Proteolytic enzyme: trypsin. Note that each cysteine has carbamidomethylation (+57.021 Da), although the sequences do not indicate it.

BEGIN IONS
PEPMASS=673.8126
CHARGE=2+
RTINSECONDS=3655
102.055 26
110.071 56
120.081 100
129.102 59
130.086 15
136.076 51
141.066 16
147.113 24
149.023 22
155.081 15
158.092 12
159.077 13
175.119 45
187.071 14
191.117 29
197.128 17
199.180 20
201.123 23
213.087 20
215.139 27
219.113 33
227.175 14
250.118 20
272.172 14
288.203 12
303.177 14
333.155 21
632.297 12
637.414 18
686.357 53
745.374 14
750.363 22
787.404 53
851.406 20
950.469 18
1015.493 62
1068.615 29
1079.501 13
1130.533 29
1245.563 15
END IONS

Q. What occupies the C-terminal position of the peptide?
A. Arginine (R).

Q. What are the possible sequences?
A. FANYTGATAM(ox)AGR
Confidence: 99%

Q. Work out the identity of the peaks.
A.
120.08: immonium F
136.08: immonium Y
158.09: y1-NH3
175.12: y1
191.12: a2
219.11: b2
303.18: y3
333.16: b3
686.36: y8-CH4SO
787.40: y9-CH4SO
851.41: y9
950.47: y10-CH4SO

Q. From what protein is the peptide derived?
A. Small ribosomal subunit protein uS2 (A0A3Q0KTS6), residues 90 to 102.

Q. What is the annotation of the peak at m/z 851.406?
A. For m/z 851.406, the assignment is y9: the last 9 residues (TGATAMAGR), charge 1+.

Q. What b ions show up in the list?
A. b2 and b3.